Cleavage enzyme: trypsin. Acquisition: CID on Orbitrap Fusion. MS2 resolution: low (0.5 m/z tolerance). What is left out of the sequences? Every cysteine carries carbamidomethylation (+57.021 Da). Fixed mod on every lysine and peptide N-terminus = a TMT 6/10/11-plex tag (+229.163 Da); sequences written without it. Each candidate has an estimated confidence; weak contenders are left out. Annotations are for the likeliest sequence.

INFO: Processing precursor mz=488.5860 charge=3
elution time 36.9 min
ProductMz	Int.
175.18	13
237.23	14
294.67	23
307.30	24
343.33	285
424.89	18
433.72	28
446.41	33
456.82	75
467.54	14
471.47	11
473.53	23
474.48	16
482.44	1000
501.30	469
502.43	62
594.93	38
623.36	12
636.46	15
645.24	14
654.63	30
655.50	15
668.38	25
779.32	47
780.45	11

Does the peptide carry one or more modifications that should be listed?
No, none to report.

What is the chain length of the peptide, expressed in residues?
A total of 10 residues.

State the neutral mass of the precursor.
First m/z − 1.00728, then × 3: 1462.736 Da.

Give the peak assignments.
501.30 is y4, 779.32 is y6, 343.33 is b4++, 482.44 is b6++, 594.93 is b8++, 668.38 is b4-NH3, 502.43 is y4 isotope, 780.45 is y6 isotope

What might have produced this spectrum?
- SRPDYDPQTR - 0.99

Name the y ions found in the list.
y4 and y6.

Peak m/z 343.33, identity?
m/z 343.33, ion b4++, the first 4 residues (SRPD), charge 2+.